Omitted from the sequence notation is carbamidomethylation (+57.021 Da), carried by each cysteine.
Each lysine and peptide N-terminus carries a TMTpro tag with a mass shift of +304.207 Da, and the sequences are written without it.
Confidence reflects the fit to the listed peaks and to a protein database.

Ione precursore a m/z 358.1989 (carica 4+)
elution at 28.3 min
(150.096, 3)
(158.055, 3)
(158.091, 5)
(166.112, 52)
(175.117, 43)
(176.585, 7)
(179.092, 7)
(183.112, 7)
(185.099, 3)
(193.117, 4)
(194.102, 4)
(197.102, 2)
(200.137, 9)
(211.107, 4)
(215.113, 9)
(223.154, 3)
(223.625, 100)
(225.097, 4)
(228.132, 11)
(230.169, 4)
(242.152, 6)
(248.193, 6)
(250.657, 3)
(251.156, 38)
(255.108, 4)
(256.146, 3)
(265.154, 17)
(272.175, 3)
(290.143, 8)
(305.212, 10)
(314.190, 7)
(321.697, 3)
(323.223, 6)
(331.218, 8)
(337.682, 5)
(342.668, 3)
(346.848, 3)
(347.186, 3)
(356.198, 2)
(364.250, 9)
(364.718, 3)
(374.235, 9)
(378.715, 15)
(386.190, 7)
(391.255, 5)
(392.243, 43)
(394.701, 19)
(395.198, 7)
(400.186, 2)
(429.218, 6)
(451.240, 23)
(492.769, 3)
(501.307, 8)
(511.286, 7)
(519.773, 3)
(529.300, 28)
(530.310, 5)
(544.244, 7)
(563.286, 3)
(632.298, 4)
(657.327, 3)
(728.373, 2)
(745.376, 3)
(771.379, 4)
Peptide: SHLNLDDRR
Match confidence: 99%
Molecular formula: C53[13C]7H101N19[15N]2O19 | Calculated monoisotopic mass: 1428.7758 Da | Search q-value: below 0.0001 | Protein match: Polynucleotide 5'-hydroxyl-kinase NOL9 (NOL9, Q5SY16) | Protein positions: 201-209 | Measured neutral mass: 1428.766 Da | Order not shown by the fragments: L5-D6
Identified fragments: y1-NH3 158.091, y2^2 166.112, y1 175.117, int(LN-CO) 200.137, y3-NH3^2 215.113, y3^2 223.625, int(LN) 228.132, b2-H2O^2 256.146, b2^2 265.154, cleaved tag 305.212, y2-NH3 314.190, b3^2 321.697, y2 331.218, y5^2 337.682, y8^3 346.848, y8^3 13C 347.186, a1 364.250, b4^2 378.715, y6-NH3^2 386.190, b1 392.243, y6^2 394.701, y3-NH3 429.218, y7^2 451.240, b6^2 492.769, a2 501.307, b2-H2O 511.286, y8^2 519.773, b2 529.300, y4-NH3 544.244, y5-NH3 657.327, y6-NH3 771.379

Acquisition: Organisms in this study: Homo sapiens and Bos taurus. Tryptic digests labelled with TMTpro, quenched/treated with Tris, hydroxylamine or methylamine (or methanol, ammonium hydroxide for protein mix, 3 h); channels pooled and phosphopeptides enriched with magnetic Zr IMAC beads; LC-MS/MS on Orbitrap Ascend. Sample conditions: strain: Expi293; material: cell line tryptic peptides; treatment: Tris quench. The protein sample was treated with trypsin for digestion. Instrument: Orbitrap Ascend, HCD.